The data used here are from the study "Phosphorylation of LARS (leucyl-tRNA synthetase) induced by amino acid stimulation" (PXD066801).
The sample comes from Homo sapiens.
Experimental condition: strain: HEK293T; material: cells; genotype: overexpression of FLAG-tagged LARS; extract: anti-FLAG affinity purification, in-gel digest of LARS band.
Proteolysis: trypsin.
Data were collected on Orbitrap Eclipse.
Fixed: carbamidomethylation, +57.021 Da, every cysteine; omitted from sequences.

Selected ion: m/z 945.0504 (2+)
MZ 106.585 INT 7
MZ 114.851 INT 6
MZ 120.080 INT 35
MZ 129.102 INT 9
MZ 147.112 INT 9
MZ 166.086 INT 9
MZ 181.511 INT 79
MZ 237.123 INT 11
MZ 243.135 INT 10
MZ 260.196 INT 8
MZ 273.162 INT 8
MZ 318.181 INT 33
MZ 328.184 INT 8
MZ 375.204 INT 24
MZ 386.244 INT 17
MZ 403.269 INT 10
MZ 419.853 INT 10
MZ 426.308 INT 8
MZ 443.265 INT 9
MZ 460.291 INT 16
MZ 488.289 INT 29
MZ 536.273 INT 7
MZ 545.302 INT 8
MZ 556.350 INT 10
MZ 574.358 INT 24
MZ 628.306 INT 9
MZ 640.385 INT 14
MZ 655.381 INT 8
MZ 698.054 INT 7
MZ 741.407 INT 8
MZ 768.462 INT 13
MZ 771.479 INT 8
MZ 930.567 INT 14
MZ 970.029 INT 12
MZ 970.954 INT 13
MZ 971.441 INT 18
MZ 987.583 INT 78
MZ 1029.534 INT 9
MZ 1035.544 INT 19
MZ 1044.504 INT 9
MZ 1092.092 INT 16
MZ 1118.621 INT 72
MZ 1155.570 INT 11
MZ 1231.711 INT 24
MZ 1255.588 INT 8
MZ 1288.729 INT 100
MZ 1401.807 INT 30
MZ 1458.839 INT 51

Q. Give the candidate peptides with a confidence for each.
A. IGFLGLGLMGSGIVSNLLK
How sure: very strong, 99%

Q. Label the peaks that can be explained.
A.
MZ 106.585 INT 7 [unknown]
MZ 114.851 INT 6 [unknown]
MZ 120.080 INT 35 [imm(F)]
MZ 129.102 INT 9 [y(1)-H2O]
MZ 147.112 INT 9 [y(1)]
MZ 166.086 INT 9 [unknown]
MZ 181.511 INT 79 [unknown]
MZ 237.123 INT 11 [unknown]
MZ 243.135 INT 10 [unknown]
MZ 260.196 INT 8 [y(2)]
MZ 273.162 INT 8 [unknown]
MZ 318.181 INT 33 [b(3)]
MZ 328.184 INT 8 [unknown]
MZ 375.204 INT 24 [int(GFLG)]
MZ 386.244 INT 17 [unknown]
MZ 403.269 INT 10 [unknown]
MZ 419.853 INT 10 [unknown]
MZ 426.308 INT 8 [unknown]
MZ 443.265 INT 9 [unknown]
MZ 460.291 INT 16 [a(5)]
MZ 488.289 INT 29 [b(5)]
MZ 536.273 INT 7 [unknown]
MZ 545.302 INT 8 [unknown]
MZ 556.350 INT 10 [y(5)-H2O]
MZ 574.358 INT 24 [y(5)]
MZ 628.306 INT 9 [unknown]
MZ 640.385 INT 14 [b(7)-H2O]
MZ 655.381 INT 8 [unknown]
MZ 698.054 INT 7 [unknown]
MZ 741.407 INT 8 [unknown]
MZ 768.462 INT 13 [unknown]
MZ 771.479 INT 8 [b(8)]
MZ 930.567 INT 14 [y(9)]
MZ 970.029 INT 12 [unknown]
MZ 970.954 INT 13 [unknown]
MZ 971.441 INT 18 [unknown]
MZ 987.583 INT 78 [y(10)]
MZ 1029.534 INT 9 [unknown]
MZ 1035.544 INT 19 [unknown]
MZ 1044.504 INT 9 [unknown]
MZ 1092.092 INT 16 [unknown]
MZ 1118.621 INT 72 [y(11)]
MZ 1155.570 INT 11 [unknown]
MZ 1231.711 INT 24 [y(12)]
MZ 1255.588 INT 8 [unknown]
MZ 1288.729 INT 100 [y(13)]
MZ 1401.807 INT 30 [y(14)]
MZ 1458.839 INT 51 [y(15)]

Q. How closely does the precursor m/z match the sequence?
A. Against the calculated m/z of 945.0501, the error is +0.3 ppm.